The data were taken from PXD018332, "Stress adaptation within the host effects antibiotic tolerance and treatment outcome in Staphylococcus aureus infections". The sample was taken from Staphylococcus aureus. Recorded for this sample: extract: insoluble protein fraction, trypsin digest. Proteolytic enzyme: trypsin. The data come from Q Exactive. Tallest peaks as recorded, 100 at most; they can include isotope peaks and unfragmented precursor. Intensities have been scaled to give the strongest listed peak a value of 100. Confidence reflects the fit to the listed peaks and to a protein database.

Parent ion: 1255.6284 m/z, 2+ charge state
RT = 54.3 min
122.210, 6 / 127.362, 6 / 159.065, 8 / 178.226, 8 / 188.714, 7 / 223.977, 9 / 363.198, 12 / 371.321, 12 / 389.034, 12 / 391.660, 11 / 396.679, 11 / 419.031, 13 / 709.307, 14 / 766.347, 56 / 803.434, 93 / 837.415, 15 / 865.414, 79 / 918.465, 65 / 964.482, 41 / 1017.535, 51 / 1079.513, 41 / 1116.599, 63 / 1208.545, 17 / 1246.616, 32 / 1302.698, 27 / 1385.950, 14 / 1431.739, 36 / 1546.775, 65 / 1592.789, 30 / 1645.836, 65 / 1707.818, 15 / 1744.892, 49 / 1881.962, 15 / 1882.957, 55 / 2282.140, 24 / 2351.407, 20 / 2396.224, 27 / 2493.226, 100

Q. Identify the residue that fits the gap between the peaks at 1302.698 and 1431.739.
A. For a gap of 129.041, the match is glutamate (E), with residue mass 129.043.

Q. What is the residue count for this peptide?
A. The peptide has 24 residues.

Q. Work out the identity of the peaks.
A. 363.198: y(3) | 766.347: b(8) | 803.434: y(7) | 837.415: a(9) | 865.414: b(9) | 918.465: y(8) | 964.482: b(10) | 1017.535: y(9) | 1079.513: b(11) | 1116.599: y(10) | 1208.545: b(12) | 1246.616: p-H2O++ | 1302.698: y(12) | 1431.739: y(13) | 1546.775: y(14) | 1592.789: b(16) | 1645.836: y(15) | 1707.818: b(17) | 1744.892: y(16) | 1881.962: y(17) | 2282.140: y(22)

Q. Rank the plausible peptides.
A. DLSNAGAHVVDESVVVDNNIVTSR (high, 99%)